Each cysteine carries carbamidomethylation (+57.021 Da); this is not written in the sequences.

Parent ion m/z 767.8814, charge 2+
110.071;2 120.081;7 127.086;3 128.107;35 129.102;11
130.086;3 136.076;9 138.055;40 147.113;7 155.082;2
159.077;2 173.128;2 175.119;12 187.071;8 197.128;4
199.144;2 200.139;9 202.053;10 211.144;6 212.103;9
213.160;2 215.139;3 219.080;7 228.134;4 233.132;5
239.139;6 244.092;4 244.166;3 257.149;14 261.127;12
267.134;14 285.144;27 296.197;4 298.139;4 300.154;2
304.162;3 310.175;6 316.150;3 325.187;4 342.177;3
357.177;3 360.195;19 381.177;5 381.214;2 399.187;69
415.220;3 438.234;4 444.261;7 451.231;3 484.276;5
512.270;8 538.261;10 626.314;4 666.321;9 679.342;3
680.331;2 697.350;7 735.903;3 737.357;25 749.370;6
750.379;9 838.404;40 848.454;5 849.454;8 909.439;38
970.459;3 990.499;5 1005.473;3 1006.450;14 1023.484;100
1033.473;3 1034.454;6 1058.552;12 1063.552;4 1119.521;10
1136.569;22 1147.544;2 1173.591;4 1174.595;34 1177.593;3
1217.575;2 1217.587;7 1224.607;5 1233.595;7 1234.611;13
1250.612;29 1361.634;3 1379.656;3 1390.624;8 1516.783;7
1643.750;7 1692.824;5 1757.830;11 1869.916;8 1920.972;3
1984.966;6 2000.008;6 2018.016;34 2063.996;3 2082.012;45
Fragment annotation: immonium F at 120.081, a1 at 128.107, y1 at 175.119, NI-CO internal at 200.139, NI internal at 228.134, EN internal at 244.092, a2 at 257.149, b2-H2O at 267.134, b2 at 285.144, y2 at 304.162, NIN internal at 342.177, ENI internal at 357.177, b3-H2O at 381.177, b3 at 399.187, y3 at 451.231, a4 at 484.276, b4 at 512.270, y4 at 538.261, b5 at 626.314, y5 at 666.321, b6-H2O at 679.342, b6-NH3 at 680.331, b6 at 697.350, y6 at 737.357, y7 at 838.404, y8 at 909.439, y9-H2O at 1005.473, y9-NH3 at 1006.450, y9 at 1023.484, y10 at 1136.569, y11-NH3 at 1233.595, y11 at 1250.612, y12-H2O at 1361.634, y12 at 1379.656
Interpretation: (ac)-LENINATAQSFER
Probability correct: 0.80
Precursor neutral mass: 1533.748 Da

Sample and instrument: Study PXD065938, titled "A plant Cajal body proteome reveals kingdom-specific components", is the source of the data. The sample is from Nicotiana benthamiana. Conditions of this sample: material: leaf nuclear fractions and isolated Cajal bodies; extract: fluorescence-activated sorted nuclei and particles, crosslink reversed; method: label-free, Orbitrap Exploris 480, top20 HCD; pooled peak list. Protease for the digest: trypsin. Where isotope peaks gave a fragment's charge, it was converted to its singly charged m/z.